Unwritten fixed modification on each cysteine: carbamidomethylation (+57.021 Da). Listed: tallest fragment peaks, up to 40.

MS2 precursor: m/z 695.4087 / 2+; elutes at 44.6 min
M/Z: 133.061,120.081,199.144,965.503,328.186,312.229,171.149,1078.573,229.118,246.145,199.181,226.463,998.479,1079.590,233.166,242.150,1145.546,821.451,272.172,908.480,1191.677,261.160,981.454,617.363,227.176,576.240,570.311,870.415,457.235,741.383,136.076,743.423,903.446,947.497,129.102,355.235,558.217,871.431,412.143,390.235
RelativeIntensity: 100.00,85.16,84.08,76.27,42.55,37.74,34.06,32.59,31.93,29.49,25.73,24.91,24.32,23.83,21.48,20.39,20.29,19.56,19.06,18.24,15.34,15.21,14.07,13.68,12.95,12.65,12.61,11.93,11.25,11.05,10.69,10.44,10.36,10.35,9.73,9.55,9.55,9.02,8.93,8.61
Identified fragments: 390.235 y4 | 617.363 y7 +GGL | 821.451 y9 +GF | 908.480 y10 +S | 965.503 y11 +G | 1078.573 y12 +I | 1191.677 y13 +I | 199.144 b2 +VV | 312.229 b3 +I | 129.102 y1-H2O | 947.497 y11-H2O | 171.149 a2 | 199.181 internal II-CO | 227.176 internal II | 120.081 Imm-F
Sequences that fit:
- VVIIGSGFGGLTAAK (secure, 99%)
Modified residues: none; Formula: C64H108N16O18; Calculated mass: 1388.8028 Da; Mass error: +0.1 ppm; Bond coverage: 7 of 14; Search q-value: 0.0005

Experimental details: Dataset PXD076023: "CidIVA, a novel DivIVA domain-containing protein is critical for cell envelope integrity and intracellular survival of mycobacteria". FLAG immunoprecipitation from cell lysates; reduction with TCEP, alkylation with iodoacetamide, trypsin digestion 16 h at 37 °C, C18 cleanup; LC-MS/MS on Orbitrap, Proteome Discoverer results. Experimental condition: organism: Mycobacterium smegmatis; material: cell lysate immunoprecipitate; treatment: anti-FLAG pull-down; time: 12 h growth. Enzyme used for proteolysis: trypsin. Spectra were recorded on orbitrap using HCD fragmentation.